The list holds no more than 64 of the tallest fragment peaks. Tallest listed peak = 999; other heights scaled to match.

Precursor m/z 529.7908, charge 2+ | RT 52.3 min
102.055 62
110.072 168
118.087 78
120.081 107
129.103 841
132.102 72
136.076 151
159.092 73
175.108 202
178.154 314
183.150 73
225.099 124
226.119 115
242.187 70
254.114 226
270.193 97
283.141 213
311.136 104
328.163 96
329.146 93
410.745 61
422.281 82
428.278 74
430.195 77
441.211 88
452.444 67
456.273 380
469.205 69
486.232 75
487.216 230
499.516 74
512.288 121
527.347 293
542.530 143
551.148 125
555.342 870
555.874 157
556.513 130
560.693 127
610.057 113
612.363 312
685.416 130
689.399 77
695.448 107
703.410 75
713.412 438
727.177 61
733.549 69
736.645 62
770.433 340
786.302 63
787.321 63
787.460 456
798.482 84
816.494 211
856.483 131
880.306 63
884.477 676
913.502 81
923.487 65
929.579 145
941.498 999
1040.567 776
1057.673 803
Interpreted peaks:
m/z 118.087: y(1)
m/z 159.092: imm(W)
m/z 175.108: y(2)
m/z 270.193: b(2)
m/z 328.163: y(4)-18
m/z 329.146: y(4)-17
m/z 428.278: a(3)
m/z 430.195: y(5)-17
m/z 456.273: b(3)
m/z 486.232: y(6)-18
m/z 487.216: y(6)-17
m/z 527.347: a(4)
m/z 555.342: b(4)
m/z 612.363: b(5)
m/z 685.416: a(6)
m/z 713.412: b(6)
m/z 770.433: b(7)
m/z 856.483: a(8)
m/z 884.477: b(8)
m/z 913.502: a(9)
m/z 923.487: b(9)-18
m/z 941.498: b(9)
Best hit: RLWVGTGNGV (confidence 99%)
Chemical formula: C47H75N15O13
Cleavages seen: 8 of 9
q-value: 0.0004
Residues whose order the peaks leave open: R1-L2

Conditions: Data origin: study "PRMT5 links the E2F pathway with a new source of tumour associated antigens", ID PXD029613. organism=Homo sapiens. No protease was added before measurement. Spectra were acquired on Orbitrap Fusion Lumos.